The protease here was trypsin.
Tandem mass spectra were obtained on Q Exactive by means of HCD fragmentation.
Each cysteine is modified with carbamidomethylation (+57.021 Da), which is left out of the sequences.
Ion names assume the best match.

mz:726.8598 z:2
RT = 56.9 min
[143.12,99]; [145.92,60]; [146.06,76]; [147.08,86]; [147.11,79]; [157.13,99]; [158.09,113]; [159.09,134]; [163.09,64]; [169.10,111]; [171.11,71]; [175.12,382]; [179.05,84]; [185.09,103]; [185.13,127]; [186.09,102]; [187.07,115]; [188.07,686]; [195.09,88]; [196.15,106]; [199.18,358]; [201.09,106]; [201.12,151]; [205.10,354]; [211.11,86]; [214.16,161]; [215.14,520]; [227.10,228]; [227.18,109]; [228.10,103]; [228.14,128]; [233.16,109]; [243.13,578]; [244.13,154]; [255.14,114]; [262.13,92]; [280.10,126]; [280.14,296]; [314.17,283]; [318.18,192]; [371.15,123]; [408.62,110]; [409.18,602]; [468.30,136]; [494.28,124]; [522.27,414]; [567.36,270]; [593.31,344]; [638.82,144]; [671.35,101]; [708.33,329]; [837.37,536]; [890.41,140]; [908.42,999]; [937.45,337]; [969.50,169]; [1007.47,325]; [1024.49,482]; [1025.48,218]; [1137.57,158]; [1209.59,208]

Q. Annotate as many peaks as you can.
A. y1 = 205.10 | y2 = 318.18 | b3 = 280.14 | b4 = 409.18 | b5 = 522.27 | b6 = 593.31 | b7 = 708.33 | b8 = 837.37 | b9 = 908.42 | b3-H2O = 262.13 | a5 = 494.28 | internal EIA = 314.17 | imm W = 159.09

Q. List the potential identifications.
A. AAHEIADEAVQIW
Match probability: 99%